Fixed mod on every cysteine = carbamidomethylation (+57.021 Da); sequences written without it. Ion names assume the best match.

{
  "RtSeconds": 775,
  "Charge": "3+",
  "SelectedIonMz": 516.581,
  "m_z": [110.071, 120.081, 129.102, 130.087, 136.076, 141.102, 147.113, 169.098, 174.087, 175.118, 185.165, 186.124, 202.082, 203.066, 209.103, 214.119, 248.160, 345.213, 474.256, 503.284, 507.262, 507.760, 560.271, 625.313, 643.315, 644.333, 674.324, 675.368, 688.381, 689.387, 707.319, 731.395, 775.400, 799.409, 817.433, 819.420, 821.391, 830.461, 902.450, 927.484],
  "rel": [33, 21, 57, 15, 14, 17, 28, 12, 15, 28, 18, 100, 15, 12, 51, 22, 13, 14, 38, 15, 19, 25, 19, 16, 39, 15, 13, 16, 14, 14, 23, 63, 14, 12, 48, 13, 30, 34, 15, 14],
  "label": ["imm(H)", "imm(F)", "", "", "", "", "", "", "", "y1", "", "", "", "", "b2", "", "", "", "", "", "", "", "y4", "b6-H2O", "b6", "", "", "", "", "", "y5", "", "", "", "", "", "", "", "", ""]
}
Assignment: AHISFSPTM(ox)EQQR
Confidence in the match: fairly confident, 90%
Mods: oxidation on M9 | Elemental formula: C65H102N20O22S | Calculated mass: 1546.7198 Da | Intensity explained: 23% | Residues the ladder does not order: A1-H2, I3-S6, P7-T8, E10-Q12
Probably co-isolated: SDVDISAPTK (2+, m/z 516.76): y1 147.113, b2 203.066, y2 248.160, y3 345.213, y5 503.284, y7 731.395, y8 830.461

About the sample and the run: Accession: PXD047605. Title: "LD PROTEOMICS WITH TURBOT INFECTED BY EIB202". Species of origin: Scophthalmus maximus. The enzyme used for digestion was trypsin. Which instrument and fragmentation? Q Exactive HF and HCD.